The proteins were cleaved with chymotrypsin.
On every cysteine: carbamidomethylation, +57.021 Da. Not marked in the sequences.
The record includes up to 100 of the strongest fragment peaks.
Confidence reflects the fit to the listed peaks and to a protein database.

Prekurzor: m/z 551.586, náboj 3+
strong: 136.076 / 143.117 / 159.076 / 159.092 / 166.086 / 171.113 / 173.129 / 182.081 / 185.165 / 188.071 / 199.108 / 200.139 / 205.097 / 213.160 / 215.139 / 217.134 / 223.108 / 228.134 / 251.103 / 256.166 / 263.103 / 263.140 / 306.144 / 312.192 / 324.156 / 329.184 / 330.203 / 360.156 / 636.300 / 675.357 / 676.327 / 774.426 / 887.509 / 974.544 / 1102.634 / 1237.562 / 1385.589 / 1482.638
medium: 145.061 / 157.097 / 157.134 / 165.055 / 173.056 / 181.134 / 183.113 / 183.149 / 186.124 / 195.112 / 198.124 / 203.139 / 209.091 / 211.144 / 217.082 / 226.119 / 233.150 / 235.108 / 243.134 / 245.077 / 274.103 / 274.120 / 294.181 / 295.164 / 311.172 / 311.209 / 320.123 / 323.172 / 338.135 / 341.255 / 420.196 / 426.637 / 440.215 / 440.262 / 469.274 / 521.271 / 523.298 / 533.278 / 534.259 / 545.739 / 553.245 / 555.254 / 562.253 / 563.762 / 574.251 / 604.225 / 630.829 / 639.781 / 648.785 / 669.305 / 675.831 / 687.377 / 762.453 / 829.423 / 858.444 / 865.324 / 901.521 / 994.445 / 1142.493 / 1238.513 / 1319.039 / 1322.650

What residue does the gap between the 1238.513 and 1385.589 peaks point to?
They sit 147.076 apart, and that matches phenylalanine (F) (residue mass 147.068).

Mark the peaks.
* 205.097 = y1 +W
* 306.144 = y2 +T
* 521.271 = y4 +KS
* 636.300 = y5 +D
* 440.215 = y7++ +DK
* 994.445 = y8 +D
* 562.253 = y9++ +E
* 1238.513 = y10 +D
* 1385.589 = y11 +F
* 1482.638 = y12 +P
* 171.113 = b2 +AV
* 553.245 = y9-H2O++
* 143.117 = a2
* 159.092 = immonium W

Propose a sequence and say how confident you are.
AVPFDEDDKDKSTW, probability 99%

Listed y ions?
y1, y2, y4, y5, y7, y8, y9, y10, y11 and y12.